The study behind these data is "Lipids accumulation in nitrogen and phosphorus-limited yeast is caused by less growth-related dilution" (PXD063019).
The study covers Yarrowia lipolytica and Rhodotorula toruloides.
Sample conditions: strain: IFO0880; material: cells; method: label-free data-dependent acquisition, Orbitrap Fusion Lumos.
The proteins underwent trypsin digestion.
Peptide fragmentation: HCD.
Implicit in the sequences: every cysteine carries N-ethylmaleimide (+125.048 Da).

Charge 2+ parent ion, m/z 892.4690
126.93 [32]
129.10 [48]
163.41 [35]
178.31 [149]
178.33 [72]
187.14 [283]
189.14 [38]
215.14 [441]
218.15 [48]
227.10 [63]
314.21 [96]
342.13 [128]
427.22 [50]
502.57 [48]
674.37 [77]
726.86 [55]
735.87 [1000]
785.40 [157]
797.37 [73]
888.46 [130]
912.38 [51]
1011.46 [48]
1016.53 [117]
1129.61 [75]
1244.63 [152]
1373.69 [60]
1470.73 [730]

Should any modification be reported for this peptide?
No.

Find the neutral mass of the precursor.
Computed: 1782.923 Da. Method: (m/z − 1.00728) × 2.

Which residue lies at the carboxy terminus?
Lysine (K).

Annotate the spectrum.
- 218.15: y2
- 674.37: y6
- 888.46: y8
- 1016.53: y9
- 1129.61: y10
- 1244.63: y11
- 1373.69: y12
- 1470.73: y13
- 735.87: y13++
- 785.40: y14++
- 215.14: b2
- 314.21: b3
- 129.10: y1-H2O
- 726.86: y13-H2O++
- 187.14: a2
- 227.10: int(PE)
- 342.13: int(PED)

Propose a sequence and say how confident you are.
TLVPEDLQDVDVELAK
Match confidence: 99%

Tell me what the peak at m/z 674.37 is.
The ion y6 accounts for m/z 674.37: the last 6 residues (DVELAK), charge 1+.

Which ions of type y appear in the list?
y2, y6, y8, y9, y10, y11, y12, y13 and y14.